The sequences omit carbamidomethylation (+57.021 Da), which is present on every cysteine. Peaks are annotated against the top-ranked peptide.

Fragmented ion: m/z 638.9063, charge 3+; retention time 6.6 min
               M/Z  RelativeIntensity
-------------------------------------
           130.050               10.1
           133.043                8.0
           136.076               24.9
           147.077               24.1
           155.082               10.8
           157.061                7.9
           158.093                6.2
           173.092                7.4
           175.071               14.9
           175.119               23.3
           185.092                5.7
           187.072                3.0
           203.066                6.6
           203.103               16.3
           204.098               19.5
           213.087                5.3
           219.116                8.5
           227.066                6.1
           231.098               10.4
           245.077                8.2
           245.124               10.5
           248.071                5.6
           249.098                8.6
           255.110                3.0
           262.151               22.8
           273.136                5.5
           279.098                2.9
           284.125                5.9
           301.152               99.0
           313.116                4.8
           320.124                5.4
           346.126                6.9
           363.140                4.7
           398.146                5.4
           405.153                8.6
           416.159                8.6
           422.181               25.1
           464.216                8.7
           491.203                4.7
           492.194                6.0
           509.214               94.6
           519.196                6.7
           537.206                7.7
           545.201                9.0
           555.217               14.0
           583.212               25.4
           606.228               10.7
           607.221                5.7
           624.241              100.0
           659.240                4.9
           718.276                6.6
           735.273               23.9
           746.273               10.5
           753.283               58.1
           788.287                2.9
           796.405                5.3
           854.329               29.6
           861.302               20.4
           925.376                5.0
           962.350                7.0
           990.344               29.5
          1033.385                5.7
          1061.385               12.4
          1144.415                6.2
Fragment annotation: 133.043 [imm(C(cam))], 136.076 [imm(Y)], 155.082 [internal AT-H2O], 158.093 [y_1-NH3], 173.092 [internal AT], 175.071 [a_2], 175.119 [y_1], 203.066 [b_2], 203.103 [internal TE-CO], 213.087 [internal TE-H2O], 227.066 [internal DE-H2O], 231.098 [internal TE], 245.077 [internal DE], 245.124 [y_2-NH3], 248.071 [internal SC], 255.110 [y_4^2], 262.151 [y_2], 279.098 [internal YD], 346.126 [internal TED], 405.153 [y_3-NH3], 416.159 [internal HYD], 422.181 [y_3], 491.203 [y_4-H2O], 509.214 [y_4], 519.196 [y_9-NH3^2], 545.201 [internal EHYD], 555.217 [a_5], 583.212 [b_5], 606.228 [y_5-H2O], 607.221 [y_5-NH3], 624.241 [y_5], 718.276 [a_6], 746.273 [b_6], 753.283 [y_6], 854.329 [y_7], 861.302 [b_7], 925.376 [y_8], 962.350 [a_8], 990.344 [b_8], 1033.385 [a_9], 1061.385 [b_9], 1144.415 [b_10-H2O]
Possible identities:
1. [Formyl]-SSNEHYDEATEDSCSR, 35%
2. SS[Formyl]NEHYDEATEDSCSR, 5%
3. S[Formyl]SNEHYDEATEDSCSR, 5%

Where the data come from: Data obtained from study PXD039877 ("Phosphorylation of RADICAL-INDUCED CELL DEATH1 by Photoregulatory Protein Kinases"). The analysed material came from Arabidopsis thaliana. The study asks which kinases phosphorylate the plant transcriptional co-regulator RCD1 and where. Recombinant GST-RCD1 was phosphorylated in vitro by each of four photoregulatory protein kinases (PPK1-4) or left without kinase, and phosphopeptides were mapped by LC-MS/MS; an in vivo immunoprecipitate of RCD1 from Arabidopsis was also analysed. Experimental condition: material: recombinant GST-RCD1 protein; treatment: in vitro kinase assay with GST-PPK1; extract: TiO2 phosphopeptide enrichment. The sample was digested using trypsin. MS/MS on Q Exactive HF, fragmentation by HCD.